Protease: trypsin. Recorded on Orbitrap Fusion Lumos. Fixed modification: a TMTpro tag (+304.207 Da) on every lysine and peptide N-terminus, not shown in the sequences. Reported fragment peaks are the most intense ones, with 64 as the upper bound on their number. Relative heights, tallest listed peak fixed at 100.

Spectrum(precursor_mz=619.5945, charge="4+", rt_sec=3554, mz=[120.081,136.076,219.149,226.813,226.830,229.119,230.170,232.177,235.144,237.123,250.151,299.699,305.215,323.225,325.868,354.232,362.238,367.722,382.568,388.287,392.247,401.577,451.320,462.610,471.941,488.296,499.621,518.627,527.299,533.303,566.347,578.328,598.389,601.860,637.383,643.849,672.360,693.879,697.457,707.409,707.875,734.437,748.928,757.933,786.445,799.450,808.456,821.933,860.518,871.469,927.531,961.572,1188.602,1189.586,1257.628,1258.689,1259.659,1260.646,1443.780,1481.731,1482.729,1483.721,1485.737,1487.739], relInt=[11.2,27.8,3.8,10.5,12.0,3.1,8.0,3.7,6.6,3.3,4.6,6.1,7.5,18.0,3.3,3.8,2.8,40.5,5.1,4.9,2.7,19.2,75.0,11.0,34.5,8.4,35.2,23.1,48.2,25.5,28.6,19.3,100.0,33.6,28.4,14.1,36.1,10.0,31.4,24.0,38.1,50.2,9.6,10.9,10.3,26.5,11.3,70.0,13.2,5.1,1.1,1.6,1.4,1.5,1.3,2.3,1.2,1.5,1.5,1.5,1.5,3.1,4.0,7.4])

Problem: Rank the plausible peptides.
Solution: SEKDSMGAIDVPADK
Assignment confidence: very high

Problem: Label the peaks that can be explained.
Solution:
whole tag	305.22
y4++	367.72
b1	392.25
y1	451.32
y2	566.35
b5++	578.33
y3	637.38
b6++	643.85
b7++	672.36
b8++	707.88
y4	734.44
b10++	821.93
b11++	871.47

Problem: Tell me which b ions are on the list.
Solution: b1, b5, b6, b7, b8, b10 and b11.

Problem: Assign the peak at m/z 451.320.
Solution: m/z 451.320 is assigned as y1, that is, the last residue (K), charge 1+.

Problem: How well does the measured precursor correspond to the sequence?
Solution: The m/z calculates to 619.5950, so the error is -0.8 ppm.